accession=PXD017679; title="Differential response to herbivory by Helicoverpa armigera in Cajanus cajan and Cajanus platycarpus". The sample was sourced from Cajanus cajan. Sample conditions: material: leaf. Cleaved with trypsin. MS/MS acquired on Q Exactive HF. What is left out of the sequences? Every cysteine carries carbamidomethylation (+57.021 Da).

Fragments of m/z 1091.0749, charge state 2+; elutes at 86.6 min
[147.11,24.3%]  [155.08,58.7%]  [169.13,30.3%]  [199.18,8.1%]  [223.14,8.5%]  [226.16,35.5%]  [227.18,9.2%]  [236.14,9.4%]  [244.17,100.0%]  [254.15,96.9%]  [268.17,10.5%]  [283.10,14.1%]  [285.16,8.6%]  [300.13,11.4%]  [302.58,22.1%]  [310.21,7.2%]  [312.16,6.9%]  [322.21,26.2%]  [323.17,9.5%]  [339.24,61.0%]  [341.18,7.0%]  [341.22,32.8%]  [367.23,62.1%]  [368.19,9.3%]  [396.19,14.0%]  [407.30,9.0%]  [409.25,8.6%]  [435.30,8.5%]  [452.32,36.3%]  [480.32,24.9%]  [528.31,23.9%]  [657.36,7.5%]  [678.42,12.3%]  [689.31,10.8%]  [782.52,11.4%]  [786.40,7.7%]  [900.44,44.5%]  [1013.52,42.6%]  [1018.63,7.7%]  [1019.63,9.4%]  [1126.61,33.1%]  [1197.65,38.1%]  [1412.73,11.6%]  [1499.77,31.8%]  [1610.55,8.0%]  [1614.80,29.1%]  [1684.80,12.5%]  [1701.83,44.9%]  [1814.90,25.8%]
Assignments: 147.11 y1, 244.17 y2, 528.31 y5, 657.36 y6, 786.40 y7, 900.44 y8, 1013.52 y9, 1126.61 y10, 1197.65 y11, 1412.73 y13, 1499.77 y14, 1614.80 y15, 1701.83 y16, 1814.90 y17, 155.08 b2, 254.15 b3, 367.23 b4, 480.32 b5, 339.24 y3-H2O, 1684.80 y16-NH3, 236.14 b3-H2O, 226.16 a3, 452.32 a5, 199.18 internal-LL-CO, 227.18 internal-LL, 268.17 internal-GLP, 285.16 internal-NGL, 310.21 internal-PVL, 341.22 internal-LLN
Candidate: GPVLLSDSSQALLNEENGLPK, 99%
Modifications: none
Chemical formula: C94H157N25O34
Calculated mass: 2180.1325 Da
Mass error: +1.3 ppm
Intensity explained: 79%
Source protein: Diphosphomevalonate decarboxylase (KK1_008346, A0A151TQ60)
Position in protein: 401-421
Protein's organism: Cajanus cajan
Stretches of unproven order: G1-P2, S9-Q10, N17-L19